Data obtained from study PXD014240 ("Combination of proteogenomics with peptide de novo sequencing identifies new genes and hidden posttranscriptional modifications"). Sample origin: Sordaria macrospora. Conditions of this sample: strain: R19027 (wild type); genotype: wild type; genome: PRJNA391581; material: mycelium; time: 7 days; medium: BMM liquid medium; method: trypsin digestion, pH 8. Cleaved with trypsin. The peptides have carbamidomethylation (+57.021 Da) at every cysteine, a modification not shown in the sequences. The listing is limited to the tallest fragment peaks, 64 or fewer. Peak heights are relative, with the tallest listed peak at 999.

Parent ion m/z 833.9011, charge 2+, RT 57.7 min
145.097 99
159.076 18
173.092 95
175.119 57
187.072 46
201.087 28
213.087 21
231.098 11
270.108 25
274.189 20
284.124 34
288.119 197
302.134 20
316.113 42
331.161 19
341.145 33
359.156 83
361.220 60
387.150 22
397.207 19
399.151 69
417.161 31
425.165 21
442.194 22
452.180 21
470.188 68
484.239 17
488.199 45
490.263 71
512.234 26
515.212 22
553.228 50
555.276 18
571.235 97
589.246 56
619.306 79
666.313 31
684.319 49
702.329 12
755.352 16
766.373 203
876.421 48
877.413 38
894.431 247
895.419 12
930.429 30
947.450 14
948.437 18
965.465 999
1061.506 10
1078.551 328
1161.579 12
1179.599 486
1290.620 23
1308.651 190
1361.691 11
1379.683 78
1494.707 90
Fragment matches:
175.119 y1 +R
274.189 y2 +V
361.220 y3 +S
490.263 y4 +E
619.306 y5 +E
766.373 y6 +F
894.431 y7 +Q
965.465 y8 +A
1078.551 y9 +I
1179.599 y10 +T
1308.651 y11 +E
1379.683 y12 +A
1494.707 y13 +D
173.092 b2 +TA
288.119 b3 +D
359.156 b4 +A
488.199 b5 +E
589.246 b6 +T
702.329 b7 +I
876.421 y7-H2O
877.413 y7-NH3
947.450 y8-H2O
948.437 y8-NH3
1161.579 y10-H2O
270.108 b3-H2O
341.145 b4-H2O
470.188 b5-H2O
571.235 b6-H2O
684.319 b7-H2O
755.352 b8-H2O
145.097 a2
331.161 a4
159.076 int AD-CO
187.072 int AD
201.087 int AE
213.087 int ET-H2O
231.098 int ET
284.124 int AET-H2O
302.134 int AET
316.113 int DAE
387.150 int ADAE
417.161 int DAET
First choice: TADAETIAQFEESVR
How sure: near certain, 99%
Next best: none
Chemical formula: C70H111N19O28
Theoretical neutral mass: 1665.7846 Da
Error: +1.8 ppm
Share of listed intensity explained: 91%
Protein's organism: Sordaria macrospora
Neutral mass: 1665.788 Da